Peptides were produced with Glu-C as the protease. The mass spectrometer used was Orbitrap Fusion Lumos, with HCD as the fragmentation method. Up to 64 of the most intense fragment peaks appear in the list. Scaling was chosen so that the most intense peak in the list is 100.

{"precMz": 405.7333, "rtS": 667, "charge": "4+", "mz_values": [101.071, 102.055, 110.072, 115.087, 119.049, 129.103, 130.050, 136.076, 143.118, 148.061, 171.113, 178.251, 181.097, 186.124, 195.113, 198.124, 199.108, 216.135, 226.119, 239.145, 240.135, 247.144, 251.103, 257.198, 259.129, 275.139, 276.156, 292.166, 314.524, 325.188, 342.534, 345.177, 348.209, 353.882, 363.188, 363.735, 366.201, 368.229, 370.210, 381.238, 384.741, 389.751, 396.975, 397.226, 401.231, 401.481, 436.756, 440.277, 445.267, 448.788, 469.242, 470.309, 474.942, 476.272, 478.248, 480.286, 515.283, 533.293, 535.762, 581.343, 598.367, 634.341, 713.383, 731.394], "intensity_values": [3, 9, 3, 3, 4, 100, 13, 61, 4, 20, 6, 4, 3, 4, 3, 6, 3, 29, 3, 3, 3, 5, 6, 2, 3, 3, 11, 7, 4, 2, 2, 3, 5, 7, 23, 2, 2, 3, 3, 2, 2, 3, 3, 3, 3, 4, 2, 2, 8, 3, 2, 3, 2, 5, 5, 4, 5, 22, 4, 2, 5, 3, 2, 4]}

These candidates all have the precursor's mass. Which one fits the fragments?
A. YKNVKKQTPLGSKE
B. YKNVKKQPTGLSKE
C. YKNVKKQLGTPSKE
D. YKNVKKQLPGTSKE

It is B, YKNVKKQPTGLSKE.

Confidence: 99%
Peak labels:
imm. Q: 101.071
imm. E: 102.055
y1-H2O: 130.050
imm. Y: 136.076
internal GL-CO: 143.118
y1: 148.061
internal GL: 171.113
internal PT-H2O: 181.097
internal QP-CO: 198.124
internal PT: 199.108
internal SK: 216.135
internal QP: 226.119
internal KK: 257.198
y2-NH3: 259.129
b2-NH3: 275.139
y2: 276.156
b2: 292.166
y3-H2O: 345.177
y3: 363.188
y7^2: 366.201
b6^2: 381.238
precursor-H2O^4: 401.231
precursor-NH3^4: 401.481
b7-NH3^2: 436.756
b7^2: 445.267
internal KNVK: 470.309
y4: 476.272
y5-H2O: 515.283
y5: 533.293
y6: 634.341
y7-H2O: 713.383
y7: 731.394